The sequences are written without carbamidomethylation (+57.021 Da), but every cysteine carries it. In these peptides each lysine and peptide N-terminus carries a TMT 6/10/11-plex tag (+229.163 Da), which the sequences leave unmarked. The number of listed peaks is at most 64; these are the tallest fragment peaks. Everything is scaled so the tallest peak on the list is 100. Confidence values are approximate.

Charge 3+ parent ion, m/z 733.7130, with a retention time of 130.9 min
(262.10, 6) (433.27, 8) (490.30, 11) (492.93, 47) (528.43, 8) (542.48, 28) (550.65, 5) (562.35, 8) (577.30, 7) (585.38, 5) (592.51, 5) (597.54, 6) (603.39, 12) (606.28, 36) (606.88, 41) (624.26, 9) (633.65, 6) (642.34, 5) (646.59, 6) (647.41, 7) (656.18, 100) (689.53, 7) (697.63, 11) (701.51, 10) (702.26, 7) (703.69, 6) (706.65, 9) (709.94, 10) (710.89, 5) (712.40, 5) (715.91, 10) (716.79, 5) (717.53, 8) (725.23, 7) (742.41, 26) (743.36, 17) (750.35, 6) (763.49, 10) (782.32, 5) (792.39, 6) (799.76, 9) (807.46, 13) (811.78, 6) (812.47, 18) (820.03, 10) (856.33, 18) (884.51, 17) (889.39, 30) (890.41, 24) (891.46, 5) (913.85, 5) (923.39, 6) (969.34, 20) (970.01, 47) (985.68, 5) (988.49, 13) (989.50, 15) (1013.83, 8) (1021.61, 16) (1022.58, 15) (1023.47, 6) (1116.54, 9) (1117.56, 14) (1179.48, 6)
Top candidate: CGHLTADVQVFPRPEPF (confidence 0.99)
Mods: only the fixed ones | Theoretical neutral mass: 2198.1145 Da | Mass error: +1.2 ppm | Matched intensity: 40% | Organism: Homo sapiens | Peptide ends: one end was not made by the enzyme | Order not fixed by the main ion series: C1-T5, A6-D7, P12-R13, P16-F17
Assignments: b10^2 (656.18); b7^2 (492.93); b9^2 (606.28); y7 (889.39); b8^2 (542.48); y6 (742.41); b15^2 (969.34); b13^2 (856.33); y8 (988.49); b14^3 (603.39); y12^2 (701.51); y9 (1116.54)

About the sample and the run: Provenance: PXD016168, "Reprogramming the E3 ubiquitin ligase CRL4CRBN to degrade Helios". This one is from Homo sapiens. Sample details: run type: fraction series; strain: Jurkat; material: cells; health: T-cell acute lymphoblastic leukemia cell line; time: 4 hours; tmt channels: vehicle (DMSO) x3, ALV1 1 µM, ALV2 1 µM; fraction: 1. Proteins were cut into peptides with trypsin. Instrument: Orbitrap Fusion Lumos, CID. Fragment tolerance: 0.5 m/z.